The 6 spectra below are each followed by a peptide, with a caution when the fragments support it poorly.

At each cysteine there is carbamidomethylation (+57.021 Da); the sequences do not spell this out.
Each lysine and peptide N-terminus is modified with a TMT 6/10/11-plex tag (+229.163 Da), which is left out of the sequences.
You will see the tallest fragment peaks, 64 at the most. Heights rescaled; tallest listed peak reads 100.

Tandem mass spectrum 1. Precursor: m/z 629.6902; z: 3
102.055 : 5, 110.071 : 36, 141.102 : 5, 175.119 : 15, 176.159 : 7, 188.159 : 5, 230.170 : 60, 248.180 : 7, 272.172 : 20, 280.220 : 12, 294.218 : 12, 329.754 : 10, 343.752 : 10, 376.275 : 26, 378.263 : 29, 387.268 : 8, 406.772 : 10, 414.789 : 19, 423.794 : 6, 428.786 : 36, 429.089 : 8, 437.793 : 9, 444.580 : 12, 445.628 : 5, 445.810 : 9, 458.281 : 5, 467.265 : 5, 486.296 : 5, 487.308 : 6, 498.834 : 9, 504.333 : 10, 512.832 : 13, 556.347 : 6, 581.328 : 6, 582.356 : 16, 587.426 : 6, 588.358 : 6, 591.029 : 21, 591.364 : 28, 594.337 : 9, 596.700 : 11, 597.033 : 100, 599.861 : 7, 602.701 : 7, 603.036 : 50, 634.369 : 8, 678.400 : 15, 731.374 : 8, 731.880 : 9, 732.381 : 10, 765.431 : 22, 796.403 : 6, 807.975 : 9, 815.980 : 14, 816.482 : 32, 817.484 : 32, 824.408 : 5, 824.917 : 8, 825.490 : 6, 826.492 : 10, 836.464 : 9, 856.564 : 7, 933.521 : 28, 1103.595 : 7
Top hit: KVST(ph)PASSSQK 55%; KVS(ph)TPASSSQK 45%
Protein match: Vacuolar protein sorting-associated protein 72 homolog (Vps72, F7FDV0)
Protein positions: 100-110
Fragment annotation for the leading candidate:
102.055 : 5 (?), 110.071 : 36 (?), 141.102 : 5 (?), 175.119 : 15 (?), 176.159 : 7 (?), 188.159 : 5 (?), 230.170 : 60 (whole tag), 248.180 : 7 (?), 272.172 : 20 (?), 280.220 : 12 (?), 294.218 : 12 (b1(2+)), 329.754 : 10 (?), 343.752 : 10 (b2(2+)), 376.275 : 26 (y1), 378.263 : 29 (b3-H2O(2+)), 387.268 : 8 (b3(2+)), 406.772 : 10 (?), 414.789 : 19 (?), 423.794 : 6 (?), 428.786 : 36 (b4-H3PO4(2+)), 429.089 : 8 (?), 437.793 : 9 (?), 444.580 : 12 (?), 445.628 : 5 (?), 445.810 : 9 (?), 458.281 : 5 (?), 467.265 : 5 (y7(2+)), 486.296 : 5 (?), 487.308 : 6 (y2-NH3), 498.834 : 9 (?), 504.333 : 10 (y2), 512.832 : 13 (b6-H3PO4(2+)), 556.347 : 6 (b7-H3PO4(2+)), 581.328 : 6 (?), 582.356 : 16 (?), 587.426 : 6 (b1), 588.358 : 6 (?), 591.029 : 21 (?), 591.364 : 28 (y3), 594.337 : 9 (?), 596.700 : 11 (?), 597.033 : 100 (parent-H3PO4(3+)), 599.861 : 7 (b8-H3PO4(2+)), 602.701 : 7 (?), 603.036 : 50 (?), 634.369 : 8 (?), 678.400 : 15 (y4), 731.374 : 8 (?), 731.880 : 9 (?), 732.381 : 10 (?), 765.431 : 22 (y5), 796.403 : 6 (?), 807.975 : 9 (?), 815.980 : 14 (?), 816.482 : 32 (?), 817.484 : 32 (?), 824.408 : 5 (?), 824.917 : 8 (?), 825.490 : 6 (?), 826.492 : 10 (?), 836.464 : 9 (y6), 856.564 : 7 (b4-H3PO4), 933.521 : 28 (y7), 1103.595 : 7 (y9-H3PO4)

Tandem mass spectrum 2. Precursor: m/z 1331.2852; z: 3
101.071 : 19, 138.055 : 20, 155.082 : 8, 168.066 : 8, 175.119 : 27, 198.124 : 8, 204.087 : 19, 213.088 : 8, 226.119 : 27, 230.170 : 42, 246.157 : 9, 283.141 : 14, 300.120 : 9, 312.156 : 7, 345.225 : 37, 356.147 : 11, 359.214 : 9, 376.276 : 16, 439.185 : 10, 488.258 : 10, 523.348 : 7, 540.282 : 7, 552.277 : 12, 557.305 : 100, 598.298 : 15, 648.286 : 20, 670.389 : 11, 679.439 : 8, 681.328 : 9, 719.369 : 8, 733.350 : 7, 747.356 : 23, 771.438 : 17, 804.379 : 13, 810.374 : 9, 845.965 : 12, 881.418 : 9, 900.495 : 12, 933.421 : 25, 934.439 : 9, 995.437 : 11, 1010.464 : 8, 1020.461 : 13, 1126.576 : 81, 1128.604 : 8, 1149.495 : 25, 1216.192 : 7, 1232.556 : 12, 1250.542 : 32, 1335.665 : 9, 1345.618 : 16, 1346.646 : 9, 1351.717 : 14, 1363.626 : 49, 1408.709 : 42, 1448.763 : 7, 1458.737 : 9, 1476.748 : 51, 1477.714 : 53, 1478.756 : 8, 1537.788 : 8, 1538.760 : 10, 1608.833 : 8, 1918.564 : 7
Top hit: EECVGESETLLPQS(ph)GSLEEAEGPQPEETIPDVAR 50%; EECVGESETLLPQSGS(ph)LEEAEGPQPEETIPDVAR 45%
Protein match: A-kinase anchor protein SPHKAP (Sphkap, P0C6C0)
Protein positions: 1420-1453
Fragment annotation for the leading candidate:
101.071 : 19 (imm. Q), 138.055 : 20 (?), 155.082 : 8 (internal GP), 168.066 : 8 (?), 175.119 : 27 (y1), 198.124 : 8 (internal PQ-CO), 204.087 : 19 (?), 213.088 : 8 (internal PD), 226.119 : 27 (internal PQ), 230.170 : 42 (whole tag), 246.157 : 9 (y2), 283.141 : 14 (internal GPQ), 300.120 : 9 (?), 312.156 : 7 (internal PDV), 345.225 : 37 (y3), 356.147 : 11 (internal PEE), 359.214 : 9 (b1), 376.276 : 16 (?), 439.185 : 10 (?), 488.258 : 10 (b2), 523.348 : 7 (?), 540.282 : 7 (y5-NH3), 552.277 : 12 (?), 557.305 : 100 (y5), 598.298 : 15 (?), 648.286 : 20 (b3), 670.389 : 11 (y6), 679.439 : 8 (?), 681.328 : 9 (?), 719.369 : 8 (?), 733.350 : 7 (?), 747.356 : 23 (b4), 771.438 : 17 (y7), 804.379 : 13 (b5), 810.374 : 9 (?), 845.965 : 12 (?), 881.418 : 9 (?), 900.495 : 12 (?), 933.421 : 25 (b6), 934.439 : 9 (?), 995.437 : 11 (?), 1010.464 : 8 (?), 1020.461 : 13 (b7), 1126.576 : 81 (y10), 1128.604 : 8 (?), 1149.495 : 25 (b8), 1216.192 : 7 (?), 1232.556 : 12 (?), 1250.542 : 32 (b9), 1335.665 : 9 (?), 1345.618 : 16 (b10-H2O), 1346.646 : 9 (?), 1351.717 : 14 (?), 1363.626 : 49 (b10), 1408.709 : 42 (y13), 1448.763 : 7 (?), 1458.737 : 9 (?), 1476.748 : 51 (?), 1477.714 : 53 (?), 1478.756 : 8 (?), 1537.788 : 8 (?), 1538.760 : 10 (?), 1608.833 : 8 (?), 1918.564 : 7 (?)

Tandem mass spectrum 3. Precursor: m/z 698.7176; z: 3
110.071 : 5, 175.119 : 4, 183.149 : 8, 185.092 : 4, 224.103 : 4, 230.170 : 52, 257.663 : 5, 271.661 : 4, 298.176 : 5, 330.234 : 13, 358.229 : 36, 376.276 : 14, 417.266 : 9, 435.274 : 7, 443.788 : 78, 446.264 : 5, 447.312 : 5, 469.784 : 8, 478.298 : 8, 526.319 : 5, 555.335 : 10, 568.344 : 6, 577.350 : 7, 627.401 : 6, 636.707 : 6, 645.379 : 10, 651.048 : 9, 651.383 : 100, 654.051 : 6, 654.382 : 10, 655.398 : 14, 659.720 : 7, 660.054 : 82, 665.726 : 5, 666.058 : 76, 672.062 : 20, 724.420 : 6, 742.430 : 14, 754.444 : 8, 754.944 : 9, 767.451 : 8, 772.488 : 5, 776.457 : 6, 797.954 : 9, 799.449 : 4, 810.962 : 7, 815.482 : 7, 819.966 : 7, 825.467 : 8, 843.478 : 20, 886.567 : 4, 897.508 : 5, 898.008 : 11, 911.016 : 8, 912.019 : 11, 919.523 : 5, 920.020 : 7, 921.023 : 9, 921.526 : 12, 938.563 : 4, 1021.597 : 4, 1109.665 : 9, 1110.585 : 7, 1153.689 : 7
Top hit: QSPISTPTS(ph)PGSLRK 95%
Molecular formula: C82[13C]8H155N22[15N]2O30P
Protein match: Neuronal migration protein doublecortin (Dcx, Q9ESI7)
Protein positions: 331-345
Stretches of unproven order: S2-I4, P7-S9, P10-R14
Fragment annotation:
110.071 : 5 (?), 175.119 : 4 (?), 183.149 : 8 (?), 185.092 : 4 (internal SP), 224.103 : 4 (?), 230.170 : 52 (whole tag), 257.663 : 5 (?), 271.661 : 4 (?), 298.176 : 5 (internal SPI), 330.234 : 13 (a1), 358.229 : 36 (b1), 376.276 : 14 (y1), 417.266 : 9 (a2), 435.274 : 7 (y6-NH3(2+)), 443.788 : 78 (y6(2+)), 446.264 : 5 (?), 447.312 : 5 (?), 469.784 : 8 (?), 478.298 : 8 (y7-H3PO4(2+)), 526.319 : 5 (?), 555.335 : 10 (?), 568.344 : 6 (?), 577.350 : 7 (y9-H3PO4(2+)), 627.401 : 6 (a4), 636.707 : 6 (?), 645.379 : 10 (?), 651.048 : 9 (?), 651.383 : 100 (?), 654.051 : 6 (?), 654.382 : 10 (?), 655.398 : 14 (b4), 659.720 : 7 (?), 660.054 : 82 (?), 665.726 : 5 (?), 666.058 : 76 (parent-H3PO4(3+)), 672.062 : 20 (?), 724.420 : 6 (b5-H2O), 742.430 : 14 (b5), 754.444 : 8 (?), 754.944 : 9 (?), 767.451 : 8 (?), 772.488 : 5 (y5-NH3), 776.457 : 6 (y13-H3PO4(2+)), 797.954 : 9 (?), 799.449 : 4 (?), 810.962 : 7 (?), 815.482 : 7 (a6), 819.966 : 7 (y14-H3PO4(2+)), 825.467 : 8 (b6-H2O), 843.478 : 20 (b6), 886.567 : 4 (y6), 897.508 : 5 (?), 898.008 : 11 (?), 911.016 : 8 (?), 912.019 : 11 (?), 919.523 : 5 (?), 920.020 : 7 (?), 921.023 : 9 (?), 921.526 : 12 (?), 938.563 : 4 (?), 1021.597 : 4 (?), 1109.665 : 9 (?), 1110.585 : 7 (?), 1153.689 : 7 (y9-H3PO4)

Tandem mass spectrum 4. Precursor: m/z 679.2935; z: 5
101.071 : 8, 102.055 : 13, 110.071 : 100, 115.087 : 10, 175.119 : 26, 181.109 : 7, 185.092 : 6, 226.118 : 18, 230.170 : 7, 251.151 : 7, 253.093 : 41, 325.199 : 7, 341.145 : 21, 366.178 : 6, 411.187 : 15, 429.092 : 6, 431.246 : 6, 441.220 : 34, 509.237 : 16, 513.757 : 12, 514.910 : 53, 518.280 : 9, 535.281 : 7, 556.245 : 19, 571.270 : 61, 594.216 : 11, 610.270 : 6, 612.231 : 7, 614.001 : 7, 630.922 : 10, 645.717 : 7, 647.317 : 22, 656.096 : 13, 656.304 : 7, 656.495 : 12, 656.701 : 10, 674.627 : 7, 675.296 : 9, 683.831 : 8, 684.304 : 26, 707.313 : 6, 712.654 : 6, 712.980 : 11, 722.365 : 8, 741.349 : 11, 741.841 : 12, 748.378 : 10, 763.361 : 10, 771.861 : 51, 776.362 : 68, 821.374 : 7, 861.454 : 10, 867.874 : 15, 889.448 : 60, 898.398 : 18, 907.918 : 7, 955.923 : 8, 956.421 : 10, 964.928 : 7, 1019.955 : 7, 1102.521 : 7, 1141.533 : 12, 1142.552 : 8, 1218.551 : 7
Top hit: GGSSEELHDPQDS(ph)SDPARPGNEHQDHER 55%; GGSSEELHDPQDSS(ph)DPARPGNEHQDHER 45%
Protein match: Isoform 2 of Hepatoma-derived growth factor-related protein 2 (Hdgfl2, Q925G1-2)
Protein positions: 626-653
Fragment annotation for the leading candidate:
101.071 : 8 (imm. Q), 102.055 : 13 (imm. E), 110.071 : 100 (imm. H), 115.087 : 10 (?), 175.119 : 26 (y1), 181.109 : 7 (?), 185.092 : 6 (?), 226.118 : 18 (internal PQ), 230.170 : 7 (whole tag), 251.151 : 7 (internal LH), 253.093 : 41 (internal HD), 325.199 : 7 (internal PAR), 341.145 : 21 (internal DPQ), 366.178 : 6 (internal LHD), 411.187 : 15 (y6(2+)), 429.092 : 6 (?), 431.246 : 6 (b3), 441.220 : 34 (y3), 509.237 : 16 (internal EELH), 513.757 : 12 (b8(2+)), 514.910 : 53 (y13(3+)), 518.280 : 9 (b4), 535.281 : 7 (?), 556.245 : 19 (y4), 571.270 : 61 (b9(2+)), 594.216 : 11 (?), 610.270 : 6 (?), 612.231 : 7 (?), 614.001 : 7 (?), 630.922 : 10 (?), 645.717 : 7 (?), 647.317 : 22 (b5), 656.096 : 13 (?), 656.304 : 7 (?), 656.495 : 12 (?), 656.701 : 10 (?), 674.627 : 7 (?), 675.296 : 9 (?), 683.831 : 8 (b11(2+)), 684.304 : 26 (y5), 707.313 : 6 (?), 712.654 : 6 (?), 712.980 : 11 (?), 722.365 : 8 (?), 741.349 : 11 (b12(2+)), 741.841 : 12 (?), 748.378 : 10 (?), 763.361 : 10 (?), 771.861 : 51 (y13(2+)), 776.362 : 68 (b6), 821.374 : 7 (y6), 861.454 : 10 (a7), 867.874 : 15 (?), 889.448 : 60 (b7), 898.398 : 18 (?), 907.918 : 7 (?), 955.923 : 8 (?), 956.421 : 10 (?), 964.928 : 7 (y17-H3PO4(2+)), 1019.955 : 7 (?), 1102.521 : 7 (?), 1141.533 : 12 (b9), 1142.552 : 8 (?), 1218.551 : 7 (?)

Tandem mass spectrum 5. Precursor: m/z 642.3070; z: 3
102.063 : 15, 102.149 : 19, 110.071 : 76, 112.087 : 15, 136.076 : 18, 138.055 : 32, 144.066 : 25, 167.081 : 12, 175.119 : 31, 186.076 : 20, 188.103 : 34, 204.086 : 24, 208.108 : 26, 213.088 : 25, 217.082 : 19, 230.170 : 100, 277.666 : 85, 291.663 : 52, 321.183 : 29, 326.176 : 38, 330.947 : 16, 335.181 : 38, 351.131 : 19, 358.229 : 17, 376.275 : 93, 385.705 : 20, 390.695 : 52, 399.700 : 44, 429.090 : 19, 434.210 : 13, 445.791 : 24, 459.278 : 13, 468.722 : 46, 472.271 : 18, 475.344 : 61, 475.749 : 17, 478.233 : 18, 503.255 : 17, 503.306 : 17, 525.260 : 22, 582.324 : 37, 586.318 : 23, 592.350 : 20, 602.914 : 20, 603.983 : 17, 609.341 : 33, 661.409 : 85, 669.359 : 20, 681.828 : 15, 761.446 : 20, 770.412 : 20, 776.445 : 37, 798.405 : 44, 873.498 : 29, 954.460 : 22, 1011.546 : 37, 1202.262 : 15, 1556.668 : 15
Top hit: QSHSES(ph)SPDGEVK 55%; QSHSESS(ph)PDGEVK 45%
Protein match: Serine/arginine repetitive matrix 2 (Srrm2, A0A8I6A2Y2)
Protein positions: 844-856
Fragment annotation for the leading candidate:
102.063 : 15 (?), 102.149 : 19 (?), 110.071 : 76 (imm. H), 112.087 : 15 (?), 136.076 : 18 (?), 138.055 : 32 (?), 144.066 : 25 (?), 167.081 : 12 (?), 175.119 : 31 (?), 186.076 : 20 (?), 188.103 : 34 (?), 204.086 : 24 (?), 208.108 : 26 (?), 213.088 : 25 (internal PD), 217.082 : 19 (internal SE), 230.170 : 100 (whole tag), 277.666 : 85 (?), 291.663 : 52 (b3(2+)), 321.183 : 29 (?), 326.176 : 38 (b4-H2O(2+)), 330.947 : 16 (?), 335.181 : 38 (b4(2+)), 351.131 : 19 (?), 358.229 : 17 (b1), 376.275 : 93 (y1), 385.705 : 20 (?), 390.695 : 52 (b5-H2O(2+)), 399.700 : 44 (b5(2+)), 429.090 : 19 (?), 434.210 : 13 (b6-H3PO4(2+)), 445.791 : 24 (?), 459.278 : 13 (?), 468.722 : 46 (?), 472.271 : 18 (?), 475.344 : 61 (y2), 475.749 : 17 (?), 478.233 : 18 (?), 503.255 : 17 (?), 503.306 : 17 (?), 525.260 : 22 (?), 582.324 : 37 (b3), 586.318 : 23 (?), 592.350 : 20 (?), 602.914 : 20 (?), 603.983 : 17 (?), 609.341 : 33 (?), 661.409 : 85 (y4), 669.359 : 20 (b4), 681.828 : 15 (?), 761.446 : 20 (?), 770.412 : 20 (?), 776.445 : 37 (y5), 798.405 : 44 (b5), 873.498 : 29 (y6), 954.460 : 22 (b7-H3PO4), 1011.546 : 37 (?), 1202.262 : 15 (?), 1556.668 : 15 (?)

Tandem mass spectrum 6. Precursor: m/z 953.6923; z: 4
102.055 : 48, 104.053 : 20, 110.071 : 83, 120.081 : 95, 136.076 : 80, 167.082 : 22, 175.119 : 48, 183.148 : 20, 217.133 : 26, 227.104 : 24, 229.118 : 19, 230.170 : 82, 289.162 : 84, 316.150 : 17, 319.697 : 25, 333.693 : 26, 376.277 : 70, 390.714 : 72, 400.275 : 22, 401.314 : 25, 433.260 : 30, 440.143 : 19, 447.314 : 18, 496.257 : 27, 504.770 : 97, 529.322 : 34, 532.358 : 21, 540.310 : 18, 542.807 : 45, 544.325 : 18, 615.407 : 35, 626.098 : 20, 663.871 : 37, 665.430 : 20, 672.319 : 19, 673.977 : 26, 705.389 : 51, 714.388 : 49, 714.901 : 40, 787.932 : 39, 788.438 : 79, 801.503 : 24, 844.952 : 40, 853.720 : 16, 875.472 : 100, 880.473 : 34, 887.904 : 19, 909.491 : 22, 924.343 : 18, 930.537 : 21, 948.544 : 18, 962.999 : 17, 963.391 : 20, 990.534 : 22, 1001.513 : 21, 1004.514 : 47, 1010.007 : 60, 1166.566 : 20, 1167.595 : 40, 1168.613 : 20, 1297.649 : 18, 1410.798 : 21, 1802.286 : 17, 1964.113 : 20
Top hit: ERPPFIDLETFNAGSDAGS(ph)DSEYESPFVGVGGR 40%; ERPPFIDLETFNAGSDAGSDS(ph)EYESPFVGVGGR 40%; ERPPFIDLETFNAGSDAGSDSEY(ph)ESPFVGVGGR 10%
Protein match: Zinc transporter ZIP3 (Slc39a3, Q5U1X7)
Protein positions: 111-143
Fragment annotation for the leading candidate:
102.055 : 48 (imm. E), 104.053 : 20 (?), 110.071 : 83 (?), 120.081 : 95 (imm. F), 136.076 : 80 (imm. Y), 167.082 : 22 (?), 175.119 : 48 (y1), 183.148 : 20 (?), 217.133 : 26 (?), 227.104 : 24 (?), 229.118 : 19 (internal ID), 230.170 : 82 (whole tag), 289.162 : 84 (y3), 316.150 : 17 (?), 319.697 : 25 (?), 333.693 : 26 (?), 376.277 : 70 (?), 390.714 : 72 (?), 400.275 : 22 (?), 401.314 : 25 (?), 433.260 : 30 (?), 440.143 : 19 (?), 447.314 : 18 (?), 496.257 : 27 (?), 504.770 : 97 (?), 529.322 : 34 (?), 532.358 : 21 (?), 540.310 : 18 (?), 542.807 : 45 (b7(2+)), 544.325 : 18 (y6), 615.407 : 35 (?), 626.098 : 20 (?), 663.871 : 37 (b9(2+)), 665.430 : 20 (?), 672.319 : 19 (?), 673.977 : 26 (?), 705.389 : 51 (b10-H2O(2+)), 714.388 : 49 (b10(2+)), 714.901 : 40 (?), 787.932 : 39 (b11(2+)), 788.438 : 79 (y8), 801.503 : 24 (?), 844.952 : 40 (b12(2+)), 853.720 : 16 (?), 875.472 : 100 (y9), 880.473 : 34 (b13(2+)), 887.904 : 19 (?), 909.491 : 22 (?), 924.343 : 18 (?), 930.537 : 21 (?), 948.544 : 18 (?), 962.999 : 17 (?), 963.391 : 20 (?), 990.534 : 22 (?), 1001.513 : 21 (?), 1004.514 : 47 (y10), 1010.007 : 60 (b16(2+)), 1166.566 : 20 (?), 1167.595 : 40 (y11), 1168.613 : 20 (?), 1297.649 : 18 (?), 1410.798 : 21 (?), 1802.286 : 17 (?), 1964.113 : 20 (?)

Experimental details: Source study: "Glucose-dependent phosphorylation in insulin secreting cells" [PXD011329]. The material is from Rattus norvegicus. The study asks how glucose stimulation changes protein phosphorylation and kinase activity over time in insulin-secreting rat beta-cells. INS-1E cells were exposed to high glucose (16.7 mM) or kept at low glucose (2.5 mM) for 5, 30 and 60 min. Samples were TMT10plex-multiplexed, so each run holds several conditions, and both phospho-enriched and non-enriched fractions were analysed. For digestion, trypsin was used. Tandem mass spectra were obtained on LTQ Orbitrap Elite.